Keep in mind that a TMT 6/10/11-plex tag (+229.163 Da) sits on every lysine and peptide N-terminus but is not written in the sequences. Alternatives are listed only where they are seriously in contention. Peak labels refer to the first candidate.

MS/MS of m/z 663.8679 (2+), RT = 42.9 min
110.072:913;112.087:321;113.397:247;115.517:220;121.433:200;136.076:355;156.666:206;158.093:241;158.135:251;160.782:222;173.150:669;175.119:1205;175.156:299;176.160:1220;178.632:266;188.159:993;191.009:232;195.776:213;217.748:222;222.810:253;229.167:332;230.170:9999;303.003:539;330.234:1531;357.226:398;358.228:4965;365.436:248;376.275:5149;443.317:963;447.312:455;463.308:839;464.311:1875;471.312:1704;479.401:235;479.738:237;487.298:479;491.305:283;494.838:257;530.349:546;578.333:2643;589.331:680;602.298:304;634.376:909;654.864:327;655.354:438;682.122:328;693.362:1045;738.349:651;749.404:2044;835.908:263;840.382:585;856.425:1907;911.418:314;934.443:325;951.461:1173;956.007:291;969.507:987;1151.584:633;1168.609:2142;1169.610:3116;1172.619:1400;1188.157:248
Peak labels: 376.275 y(1)+, 491.305 y(2)+, 578.333 y(3)+, 693.362 y(4)+, 856.425 y(5)+, 969.507 y(6)+, 358.228 b(1)+, 471.312 b(2)+, 634.376 b(3)+, 749.404 b(4)+, 951.461 b(6)+, 934.443 b(6)-NH3+, 330.234 a(1)+, 443.317 a(2)+, 654.864 precursor-H2O++, 655.354 precursor-NH3++, 136.076 Imm-Y, 230.170 whole tag
Sequence: QIYDSDK
Confidence: 0.99
Mods: only the fixed ones
Error: -1.5 ppm
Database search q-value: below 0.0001
Source protein: Titin (TTN, A0A5F5PKC5)
Protein's organism: Equus caballus
Measured neutral mass: 1325.721 Da
Stretches of unproven order: none

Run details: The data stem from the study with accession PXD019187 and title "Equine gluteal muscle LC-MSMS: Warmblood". Derived from Equus caballus. The proteins were cleaved with trypsin. Analysis was carried out on Q Exactive HF.